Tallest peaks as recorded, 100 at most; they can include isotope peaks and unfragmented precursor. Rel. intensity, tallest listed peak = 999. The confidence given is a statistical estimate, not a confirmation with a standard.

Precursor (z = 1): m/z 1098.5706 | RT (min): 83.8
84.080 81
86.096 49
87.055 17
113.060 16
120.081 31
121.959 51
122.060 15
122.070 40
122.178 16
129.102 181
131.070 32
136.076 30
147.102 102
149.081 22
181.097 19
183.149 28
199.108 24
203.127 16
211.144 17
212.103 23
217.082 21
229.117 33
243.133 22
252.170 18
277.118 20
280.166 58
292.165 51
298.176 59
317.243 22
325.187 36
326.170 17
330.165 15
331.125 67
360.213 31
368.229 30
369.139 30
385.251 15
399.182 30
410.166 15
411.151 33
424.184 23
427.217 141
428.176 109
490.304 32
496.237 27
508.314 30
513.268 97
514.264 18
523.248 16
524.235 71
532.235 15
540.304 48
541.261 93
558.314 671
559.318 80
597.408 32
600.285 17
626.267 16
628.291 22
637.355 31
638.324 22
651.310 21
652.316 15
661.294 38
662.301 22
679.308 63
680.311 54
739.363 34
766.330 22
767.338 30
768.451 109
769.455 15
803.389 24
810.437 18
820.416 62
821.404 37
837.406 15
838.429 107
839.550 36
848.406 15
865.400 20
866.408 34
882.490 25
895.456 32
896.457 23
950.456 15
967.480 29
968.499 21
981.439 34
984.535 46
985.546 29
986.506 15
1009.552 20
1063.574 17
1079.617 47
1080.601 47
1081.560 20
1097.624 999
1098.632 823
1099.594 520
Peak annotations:
360.213	y3
558.314	y5
768.451	y7
882.490	y8
217.082	b2
331.125	b3
428.176	b4
541.261	b5
638.324	b6
739.363	b7
838.429	b8
967.480	b9
243.133	y2-H2O
540.304	y5-H2O
523.248	b5-H2O
524.235	b5-NH3
820.416	b8-H2O
821.404	b8-NH3
950.456	b9-NH3
513.268	a5
810.437	a8
280.166	internal-PTV-H2O
298.176	internal-PTV
325.187	internal-NPL
330.165	internal-TVE
427.217	internal-PTVE
508.314	internal-PLPTV
637.355	internal-PLPTVE
86.096	imm(L/I)
87.055	imm(N)
559.318	y5 isotope
769.455	y7 isotope
Candidates:
- SENPLPTVEI (confidence 99%)
Formula: C48H79N11O18; Theoretical neutral mass: 1097.5605 Da; Precursor error: +2.6 ppm; Share of listed intensity explained: 34%; Cleavages seen: 8 of 9; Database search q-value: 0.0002; Protein match: SWI/SNF-related matrix-associated actin-dependent regulator of chromatin subfamily B member 1 (SMARCB1, Q12824); Protein positions: 329-338; Taxon: Homo sapiens; Precursor neutral mass: 1097.563 Da; Residues the ladder does not order: S1-E2

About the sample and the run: The sample was sourced from Homo sapiens. The sample: strain: HMy2.C1R transfected with HLA-B*40:02; material: B lymphoblastoid cells; extract: HLA class I-bound peptides (W6/32 immunoaffinity, acid elution). Digestion protocol: none (no protease). The peptide ions were fragmented by HCD; the mass spectrometer was Q Exactive.